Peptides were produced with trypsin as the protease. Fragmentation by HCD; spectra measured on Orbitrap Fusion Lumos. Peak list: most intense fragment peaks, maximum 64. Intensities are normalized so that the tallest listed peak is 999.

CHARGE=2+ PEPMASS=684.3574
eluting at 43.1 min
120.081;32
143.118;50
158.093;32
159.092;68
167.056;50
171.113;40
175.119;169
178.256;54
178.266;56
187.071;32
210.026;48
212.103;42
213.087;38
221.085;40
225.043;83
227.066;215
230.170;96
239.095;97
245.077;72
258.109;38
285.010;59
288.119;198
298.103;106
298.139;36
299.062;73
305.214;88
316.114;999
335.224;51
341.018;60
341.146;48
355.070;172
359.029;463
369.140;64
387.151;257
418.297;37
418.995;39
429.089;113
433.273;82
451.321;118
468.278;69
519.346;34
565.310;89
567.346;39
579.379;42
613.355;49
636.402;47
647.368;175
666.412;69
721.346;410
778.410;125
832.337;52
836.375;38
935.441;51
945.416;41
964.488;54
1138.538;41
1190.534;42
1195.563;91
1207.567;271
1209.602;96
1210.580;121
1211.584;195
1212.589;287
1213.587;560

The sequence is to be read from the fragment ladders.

At charge 2+, a precursor m/z of 684.3574 gives a neutral mass of 1366.700 Da.

From a start of water plus a proton (19.018), the y ions read from the C-terminal end:
y1 175.119: +156.101 = R
y? 721.346: +546.227 = an open gap
y? 836.375: +115.029 = D
y? 935.441: +99.066 = V
Beyond the last y ion, up to the whole peptide (MH+): 432.27 = Q with the terminal +304.21

b ions: N-terminus first, starting mass one proton (1.007):
b1 433.273: +432.266 = Q with the terminal +304.21
b3 647.368: +214.095 = a gap that fits D + V (order open)
b4 778.410: +131.042 = M
b5 964.488: +186.078 = W
Delta (MH+ - H2O - last b): 385.21 = an open gap

Joining the ladders at b 964.488 and y 175.119: 229.11 = a gap that fits Q + T (order open)

These singly charged ions give only part of the sequence: (+304.21)-QVDMW[229.11]R.

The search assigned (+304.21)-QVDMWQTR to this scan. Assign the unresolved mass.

229.11 = QT (calculated 229.106)
Calculated mass 1366.699 Da; observed 1366.700 Da.

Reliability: secure, 99%
Peak identities:
y(1)-NH3 158.093
W immonium 159.092
y(1) 175.119
intact tag 305.214
b(1) 433.273
b(3) 647.368
y(5) 721.346
b(4) 778.410
y(6) 836.375
y(7) 935.441
b(5) 964.488